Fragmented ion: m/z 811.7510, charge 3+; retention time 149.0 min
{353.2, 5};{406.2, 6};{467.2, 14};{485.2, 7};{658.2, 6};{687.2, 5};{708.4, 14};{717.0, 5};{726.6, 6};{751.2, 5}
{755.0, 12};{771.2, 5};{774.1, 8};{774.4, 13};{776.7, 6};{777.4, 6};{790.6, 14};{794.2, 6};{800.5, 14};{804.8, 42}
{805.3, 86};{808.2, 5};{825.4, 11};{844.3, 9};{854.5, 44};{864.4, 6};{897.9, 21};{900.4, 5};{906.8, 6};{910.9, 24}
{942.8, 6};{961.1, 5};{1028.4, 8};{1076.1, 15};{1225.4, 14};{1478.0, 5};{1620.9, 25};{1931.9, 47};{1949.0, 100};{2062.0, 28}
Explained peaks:
m/z 776.7: y13^2+
m/z 805.3: y14^2+
m/z 854.5: y15^2+
m/z 910.9: y16^2+
m/z 1949.0: y17
m/z 2062.0: y18
m/z 717.0: y19^3+
m/z 755.0: y20^3+
m/z 774.4: y21^3+
m/z 485.2: b5
m/z 726.6: b7
m/z 825.4: b8
m/z 1225.4: b12
m/z 1931.9: y17-17
m/z 467.2: b5-18
m/z 708.4: b7-18
m/z 864.4: b9-18
m/z 844.3: b16^2+ or y7-17
Suggested sequence: LGNSIQIVGDDIFVTNPDIFKK - highly likely
Chemical formula: C111H177N27O34 | Explained intensity: 66% | Cleavages seen: 10 of 21 | Protein's organism: Desulfobacula toluolica | Measured neutral mass: 2432.231 Da

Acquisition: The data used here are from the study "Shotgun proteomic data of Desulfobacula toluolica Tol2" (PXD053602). Sample from Desulfobacula toluolica Tol2. Conditions of this sample: strain: Tol2; material: cells. enzyme=trypsin. The mass spectrometer was Bruker Daltonics amaZon series. Low-resolution MS/MS; allow 0.5 m/z on fragment masses.